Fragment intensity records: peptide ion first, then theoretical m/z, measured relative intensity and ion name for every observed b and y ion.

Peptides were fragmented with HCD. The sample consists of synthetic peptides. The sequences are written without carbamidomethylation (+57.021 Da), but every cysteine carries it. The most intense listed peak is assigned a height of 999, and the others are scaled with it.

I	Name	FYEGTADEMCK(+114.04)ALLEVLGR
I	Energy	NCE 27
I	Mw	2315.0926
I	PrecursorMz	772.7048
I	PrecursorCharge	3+
175.119 [50] "y1"
232.140 [210] "y2"
311.139 [509] "b2"
345.224 [190] "y3"
440.182 [110] "b3"
444.293 [210] "y4"
497.203 [40] "b4"
556.843 [30] "y9 2+"
573.336 [480] "y5"
636.858 [130] "y10 2+"
686.420 [599] "y6"
702.379 [70] "y11 2+"
759.305 [50] "b12 2+"
766.900 [50] "y12 2+"
799.504 [360] "y7"
824.413 [130] "y13 2+"
859.932 [210] "y14 2+"
870.541 [340] "y8"
910.456 [140] "y15 2+"
938.966 [589] "y16 2+"
1003.488 [999] "y17 2+"
1085.019 [160] "y18 2+"
1112.679 [70] "y9"
1204.429 [50] "b10"
1272.709 [100] "y10"
1403.750 [80] "y11"

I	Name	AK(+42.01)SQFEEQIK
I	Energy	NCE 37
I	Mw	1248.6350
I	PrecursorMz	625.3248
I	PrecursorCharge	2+
147.113 [210] "y1"
242.150 [999] "b2"
260.197 [200] "y2"
329.182 [230] "b3"
388.255 [220] "y3"
457.241 [10] "b4"
517.298 [310] "y4"
604.309 [20] "b5"
646.341 [280] "y5"
733.352 [20] "b6"
793.409 [400] "y6"
862.394 [60] "b7"
921.468 [130] "y7"
1008.500 [909] "y8"

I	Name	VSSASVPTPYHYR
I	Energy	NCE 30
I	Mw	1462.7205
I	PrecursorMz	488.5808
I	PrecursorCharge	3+
175.119 [50] "y1"
187.108 [180] "b2"
238.124 [40] "y3 2+"
338.182 [30] "y2"
345.177 [20] "b4"
368.182 [250] "y5 2+"
418.706 [40] "y6 2+"
432.209 [30] "b5"
467.233 [320] "y7 2+"
475.241 [80] "y3"
516.767 [40] "y8 2+"
560.283 [20] "y9 2+"
595.801 [10] "y10 2+"
638.305 [60] "y4"
639.317 [20] "y11 2+"
682.833 [80] "y12 2+"
735.357 [509] "y5"
836.405 [90] "y6"
933.458 [999] "y7"
1032.526 [30] "y8"
1119.558 [30] "y9"

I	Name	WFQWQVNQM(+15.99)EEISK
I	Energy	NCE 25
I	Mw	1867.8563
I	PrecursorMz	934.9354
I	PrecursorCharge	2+
147.113 [80] "y1"
234.145 [450] "y2"
334.155 [370] "b2"
347.229 [170] "y3"
462.214 [779] "b3"
476.271 [120] "y4"
605.314 [110] "y5"
611.293 [20] "y10 2+"
648.293 [220] "b4"
704.332 [80] "y11 2+"
752.349 [190] "y6"
768.362 [340] "y12 2+"
776.352 [200] "b5"
841.896 [110] "y13 2+"
875.420 [240] "b6"
880.408 [180] "y7"
989.463 [50] "b7"
994.451 [999] "y8"
1093.519 [719] "y9"
1117.521 [50] "b8"
1221.578 [659] "y10"
1393.599 [30] "b10"
1407.657 [849] "y11"
1522.642 [60] "b11"
1535.716 [220] "y12"
1635.726 [80] "b12"
1682.784 [40] "y13"
1722.758 [10] "b13"

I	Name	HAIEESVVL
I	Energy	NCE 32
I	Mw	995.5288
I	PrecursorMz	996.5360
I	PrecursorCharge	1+
209.103 [999] "b2"
322.187 [549] "b3"
451.230 [490] "b4"
580.273 [569] "b5"
667.305 [519] "b6"
766.373 [529] "b7"
865.441 [539] "b8"

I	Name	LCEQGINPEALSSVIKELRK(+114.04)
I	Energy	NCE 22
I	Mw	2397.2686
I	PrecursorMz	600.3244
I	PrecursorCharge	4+
274.122 [40] "b2"
403.165 [20] "b3"
528.642 [809] "y13 3+"
531.223 [50] "b4"
566.656 [330] "y14 3+"
587.351 [60] "y9 2+"
588.245 [300] "b5"
643.893 [70] "y10 2+"
679.412 [290] "y11 2+"
701.329 [240] "b6"
709.059 [10] "y18 3+"
743.933 [90] "y12 2+"
762.402 [10] "y19 3+"
787.478 [40] "y5"
792.459 [999] "y13 2+"
815.372 [180] "b7"
849.481 [320] "y14 2+"

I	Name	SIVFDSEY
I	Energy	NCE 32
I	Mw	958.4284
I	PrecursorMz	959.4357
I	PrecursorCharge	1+
182.081 [80] "y1"
201.123 [999] "b2"
300.192 [759] "b3"
311.124 [50] "y2"
398.156 [50] "y3"
447.260 [50] "b4"
562.287 [30] "b5"
660.251 [60] "y5"
759.320 [30] "y6"

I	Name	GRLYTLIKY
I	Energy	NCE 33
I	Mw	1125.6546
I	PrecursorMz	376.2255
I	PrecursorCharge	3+
182.081 [101] "y1"
212.134 [29] "y3 2+"
214.130 [709] "b2"
268.676 [43] "y4 2+"
296.166 [29] "b5 2+"
310.176 [999] "y2"
327.214 [492] "b3"
423.260 [304] "y3"
490.277 [579] "b4"
536.344 [116] "y4"
591.325 [333] "b5"
637.392 [29] "y5"
704.409 [29] "b6"